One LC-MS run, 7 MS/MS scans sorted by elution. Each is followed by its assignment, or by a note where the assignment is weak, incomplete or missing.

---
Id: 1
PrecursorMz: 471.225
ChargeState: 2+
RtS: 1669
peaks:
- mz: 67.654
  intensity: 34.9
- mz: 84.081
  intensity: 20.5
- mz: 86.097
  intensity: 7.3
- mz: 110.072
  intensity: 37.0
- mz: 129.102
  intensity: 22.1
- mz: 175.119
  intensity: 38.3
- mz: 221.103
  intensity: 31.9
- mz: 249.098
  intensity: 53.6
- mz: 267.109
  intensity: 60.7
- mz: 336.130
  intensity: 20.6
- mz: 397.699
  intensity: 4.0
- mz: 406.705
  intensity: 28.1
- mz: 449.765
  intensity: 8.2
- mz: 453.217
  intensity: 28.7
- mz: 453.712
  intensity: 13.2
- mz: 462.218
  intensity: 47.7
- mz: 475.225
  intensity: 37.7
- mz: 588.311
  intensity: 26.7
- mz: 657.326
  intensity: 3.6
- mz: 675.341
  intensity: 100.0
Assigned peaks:
86.097 imm. L/I
110.072 imm. H
175.119 y1
249.098 b2-H2O
267.109 b2
336.130 b3-H2O
397.699 y7-H2O++
406.705 y7++
462.218 prec-H2O++
475.225 y4
588.311 y5
657.326 y6-H2O
675.341 y6
Possible sequences:
1) EHSLGQDR, weak, 50%
2) EHSIGQDR, weak, 50%
These differ only by I and L, which have the same mass.

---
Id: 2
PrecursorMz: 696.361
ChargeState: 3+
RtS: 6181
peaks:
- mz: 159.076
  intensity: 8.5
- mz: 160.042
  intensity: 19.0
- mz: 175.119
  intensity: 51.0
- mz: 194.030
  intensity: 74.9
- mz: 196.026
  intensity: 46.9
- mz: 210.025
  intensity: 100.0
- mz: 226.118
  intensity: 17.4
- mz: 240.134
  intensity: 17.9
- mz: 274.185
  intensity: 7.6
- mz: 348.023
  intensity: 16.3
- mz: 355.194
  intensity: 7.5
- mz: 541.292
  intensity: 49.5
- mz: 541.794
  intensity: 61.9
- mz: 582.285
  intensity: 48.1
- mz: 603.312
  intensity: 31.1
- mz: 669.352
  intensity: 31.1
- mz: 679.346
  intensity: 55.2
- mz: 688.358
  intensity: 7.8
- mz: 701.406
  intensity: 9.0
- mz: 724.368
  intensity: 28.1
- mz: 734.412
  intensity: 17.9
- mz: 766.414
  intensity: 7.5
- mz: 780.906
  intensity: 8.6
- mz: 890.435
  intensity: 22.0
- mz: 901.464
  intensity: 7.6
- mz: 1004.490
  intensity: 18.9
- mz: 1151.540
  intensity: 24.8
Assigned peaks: none
Possible sequences: unidentified

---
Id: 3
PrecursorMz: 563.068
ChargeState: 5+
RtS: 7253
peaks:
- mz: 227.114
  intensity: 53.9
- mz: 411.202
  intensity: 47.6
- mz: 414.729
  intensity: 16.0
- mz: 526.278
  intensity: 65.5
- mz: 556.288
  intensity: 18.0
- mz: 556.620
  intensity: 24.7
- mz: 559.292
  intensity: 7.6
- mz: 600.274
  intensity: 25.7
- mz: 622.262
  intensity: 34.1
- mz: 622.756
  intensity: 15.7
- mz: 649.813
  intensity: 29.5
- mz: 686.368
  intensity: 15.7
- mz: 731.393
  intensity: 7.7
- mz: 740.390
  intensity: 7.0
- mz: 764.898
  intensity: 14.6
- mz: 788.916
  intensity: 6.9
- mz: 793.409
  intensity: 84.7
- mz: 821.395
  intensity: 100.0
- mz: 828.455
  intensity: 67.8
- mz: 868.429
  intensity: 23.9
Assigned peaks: none
Possible sequences: unidentified

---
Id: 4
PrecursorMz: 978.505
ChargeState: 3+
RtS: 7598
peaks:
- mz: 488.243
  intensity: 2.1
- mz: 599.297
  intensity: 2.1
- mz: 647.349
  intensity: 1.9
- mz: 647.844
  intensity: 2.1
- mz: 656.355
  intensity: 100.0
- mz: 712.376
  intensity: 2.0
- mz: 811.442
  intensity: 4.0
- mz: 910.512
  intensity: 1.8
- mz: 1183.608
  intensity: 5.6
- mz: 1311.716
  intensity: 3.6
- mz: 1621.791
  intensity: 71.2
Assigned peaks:
599.297 y5
647.349 y12-H2O++
647.844 y12-NH3++
656.355 y12++
712.376 y6
811.442 y7
910.512 y8
1183.608 y11
Possible sequences:
1) EELADVVGQQNVSPRKGTDVVLYGFGR, weak, 60%
2) something else, weak, 40%

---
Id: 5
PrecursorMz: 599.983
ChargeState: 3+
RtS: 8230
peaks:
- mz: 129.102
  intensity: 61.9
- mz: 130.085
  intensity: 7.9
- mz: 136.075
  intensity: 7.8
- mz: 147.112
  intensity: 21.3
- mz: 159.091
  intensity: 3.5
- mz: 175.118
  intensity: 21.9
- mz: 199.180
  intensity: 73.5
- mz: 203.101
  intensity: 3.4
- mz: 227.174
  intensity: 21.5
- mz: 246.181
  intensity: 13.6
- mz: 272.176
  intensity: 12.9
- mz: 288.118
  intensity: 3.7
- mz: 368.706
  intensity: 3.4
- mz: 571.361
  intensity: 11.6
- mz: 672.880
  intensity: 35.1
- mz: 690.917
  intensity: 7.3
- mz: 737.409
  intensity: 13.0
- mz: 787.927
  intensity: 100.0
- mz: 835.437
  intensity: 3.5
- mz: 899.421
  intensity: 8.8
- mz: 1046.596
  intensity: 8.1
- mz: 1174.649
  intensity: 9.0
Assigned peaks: none
Possible sequences: no peptide assigned

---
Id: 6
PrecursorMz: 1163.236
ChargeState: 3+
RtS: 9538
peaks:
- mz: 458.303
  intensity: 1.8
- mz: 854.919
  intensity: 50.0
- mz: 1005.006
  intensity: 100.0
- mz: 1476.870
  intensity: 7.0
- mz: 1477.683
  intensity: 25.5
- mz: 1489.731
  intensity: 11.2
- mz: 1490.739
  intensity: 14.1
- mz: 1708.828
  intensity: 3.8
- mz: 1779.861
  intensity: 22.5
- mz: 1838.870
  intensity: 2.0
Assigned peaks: none
Possible sequences: not identified

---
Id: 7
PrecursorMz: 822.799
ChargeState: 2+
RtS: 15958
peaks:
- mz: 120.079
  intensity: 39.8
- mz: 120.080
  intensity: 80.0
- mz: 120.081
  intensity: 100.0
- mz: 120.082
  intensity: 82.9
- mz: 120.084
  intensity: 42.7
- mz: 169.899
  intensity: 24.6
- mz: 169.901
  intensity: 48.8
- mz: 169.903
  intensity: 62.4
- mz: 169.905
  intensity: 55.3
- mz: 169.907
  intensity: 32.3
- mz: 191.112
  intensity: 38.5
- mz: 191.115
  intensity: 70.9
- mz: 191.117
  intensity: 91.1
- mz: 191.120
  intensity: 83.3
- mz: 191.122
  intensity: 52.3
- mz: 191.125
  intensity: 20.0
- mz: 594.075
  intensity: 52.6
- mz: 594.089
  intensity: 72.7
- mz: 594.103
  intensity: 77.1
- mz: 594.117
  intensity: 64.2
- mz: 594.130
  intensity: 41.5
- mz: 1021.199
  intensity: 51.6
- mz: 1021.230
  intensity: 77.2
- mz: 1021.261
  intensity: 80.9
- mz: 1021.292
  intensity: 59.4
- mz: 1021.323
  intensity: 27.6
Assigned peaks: none
Possible sequences: no confident match

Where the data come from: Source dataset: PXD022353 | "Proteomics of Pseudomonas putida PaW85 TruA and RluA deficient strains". The sample analysed here came from Pseudomonas putida KT2440. Conditions of this sample: strain: PaW85 (KT2440 isogenic); material: whole cells; genotype: wild type; medium: M9 glucose + casamino acids; time: mid-log phase. Peptides were generated by digestion with trypsin. Source instrument: LTQ Orbitrap XL.